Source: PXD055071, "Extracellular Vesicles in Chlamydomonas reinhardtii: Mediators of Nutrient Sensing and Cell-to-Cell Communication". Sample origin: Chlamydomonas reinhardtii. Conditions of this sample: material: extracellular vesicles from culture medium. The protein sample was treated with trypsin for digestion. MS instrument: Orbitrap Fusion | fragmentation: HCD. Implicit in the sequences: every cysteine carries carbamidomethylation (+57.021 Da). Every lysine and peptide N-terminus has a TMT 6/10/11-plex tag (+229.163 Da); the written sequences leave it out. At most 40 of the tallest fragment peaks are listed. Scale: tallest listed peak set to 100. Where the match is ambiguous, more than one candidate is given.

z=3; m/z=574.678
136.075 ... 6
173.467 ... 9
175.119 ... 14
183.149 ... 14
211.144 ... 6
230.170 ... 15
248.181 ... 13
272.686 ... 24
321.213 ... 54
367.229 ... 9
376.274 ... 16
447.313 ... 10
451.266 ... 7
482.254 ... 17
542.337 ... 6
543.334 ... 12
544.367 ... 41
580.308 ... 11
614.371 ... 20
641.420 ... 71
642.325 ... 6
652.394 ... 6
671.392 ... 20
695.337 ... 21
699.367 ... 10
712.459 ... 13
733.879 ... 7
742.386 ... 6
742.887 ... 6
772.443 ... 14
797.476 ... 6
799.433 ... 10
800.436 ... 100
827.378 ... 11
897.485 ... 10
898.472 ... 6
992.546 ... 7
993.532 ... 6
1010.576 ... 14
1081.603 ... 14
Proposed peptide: ELAAGEPIAPPAK
Confidence in the match: very high
Modifications: only the fixed ones; Chemical formula: C73[13C]8H134N16[15N]2O22; Calculated monoisotopic mass: 1721.0129 Da; Bond coverage: 10 of 12; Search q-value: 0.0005; Protein: Hemerythrin-like domain-containing protein (CHLRE_01g013500v5, A8HPF1); Species: Chlamydomonas reinhardtii; Precursor neutral mass: 1721.012 Da; Order not shown by the fragments: E1-A3
Identified fragments: {"y1": 376.27, "y2": 447.31, "y3": 544.37, "y3++": 272.69, "y4": 641.42, "y4++": 321.21, "y5": 712.46, "b3": 543.33, "b4": 614.37, "b5": 671.39, "b6": 800.44, "b7": 897.49, "b8": 1010.58, "b9": 1081.60, "a6": 772.44, "PI-CO internal": 183.15, "PI internal": 211.14, "cleaved tag": 230.17}